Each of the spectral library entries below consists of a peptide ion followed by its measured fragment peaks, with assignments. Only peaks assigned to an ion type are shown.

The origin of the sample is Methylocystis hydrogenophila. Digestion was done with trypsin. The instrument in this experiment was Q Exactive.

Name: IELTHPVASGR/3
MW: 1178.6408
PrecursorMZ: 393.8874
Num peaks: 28
84.045 2 imm. E-H2O
86.097 100 imm. L/I
102.056 3 imm. E
110.072 34 imm. H
158.093 5 y1-NH3+
159.077 12 int(AS)
169.134 14 int(PV-CO)
175.119 27 y1+
197.129 6 int(PV)
211.119 3 int(TH-CO)
215.139 17 a2+
225.124 4 b2-H2O+
239.114 6 int(TH)
243.134 7 b2+
293.669 6 y6++
334.188 3 int(HPV)
352.199 4 int(LTH)
353.194 5 y7-H2O++
362.198 11 y7++
390.212 5 y4+
435.237 4 int(THPV)
469.265 7 y9++
481.241 3 int(ELTH)
489.279 5 y5+
524.780 8 y10-H2O++
533.785 9 y10++
586.331 48 y6+
723.396 4 y7+
Match probability: 0.99